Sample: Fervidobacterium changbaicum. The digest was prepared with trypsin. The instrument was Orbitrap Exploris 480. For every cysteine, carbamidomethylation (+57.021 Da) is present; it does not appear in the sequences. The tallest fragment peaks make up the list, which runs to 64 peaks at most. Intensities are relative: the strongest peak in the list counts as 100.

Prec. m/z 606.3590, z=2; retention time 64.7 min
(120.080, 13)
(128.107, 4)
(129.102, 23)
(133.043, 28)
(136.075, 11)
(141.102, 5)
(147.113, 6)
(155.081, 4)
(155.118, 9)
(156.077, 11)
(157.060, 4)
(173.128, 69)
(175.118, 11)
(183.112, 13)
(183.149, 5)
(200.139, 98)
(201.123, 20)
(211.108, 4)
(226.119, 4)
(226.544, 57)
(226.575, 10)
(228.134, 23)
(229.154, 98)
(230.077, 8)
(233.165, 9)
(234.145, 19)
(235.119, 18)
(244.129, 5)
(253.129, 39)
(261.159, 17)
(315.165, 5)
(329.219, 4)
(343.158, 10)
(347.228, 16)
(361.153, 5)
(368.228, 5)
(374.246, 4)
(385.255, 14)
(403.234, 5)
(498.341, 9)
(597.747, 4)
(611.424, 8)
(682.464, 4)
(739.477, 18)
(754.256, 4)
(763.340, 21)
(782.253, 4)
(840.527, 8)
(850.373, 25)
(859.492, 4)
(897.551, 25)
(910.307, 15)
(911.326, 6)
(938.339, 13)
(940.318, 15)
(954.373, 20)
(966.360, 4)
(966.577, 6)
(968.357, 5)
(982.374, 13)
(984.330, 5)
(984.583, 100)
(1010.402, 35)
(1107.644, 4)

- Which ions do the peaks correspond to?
  - y1+, 175.118
- a2+, 200.139
- b2-NH3+, 211.108
- b2+, 228.134
- b3+, 315.165
- y3-NH3+, 368.228
- y3+, 385.255
- y4+, 498.341
- y5+, 611.424
- y6+, 682.464
- y7+, 739.477
- y8+, 840.527
- y9+, 897.551
- y10-H2O+, 966.577
- y10+, 984.583

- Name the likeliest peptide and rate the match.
  #1 NISGTGAILPIR | 99%

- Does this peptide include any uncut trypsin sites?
  None present.

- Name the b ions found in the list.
  b2 and b3.

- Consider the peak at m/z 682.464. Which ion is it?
  Identity of m/z 682.464: y6+ - the last 6 residues (AILPIR), charge 1+.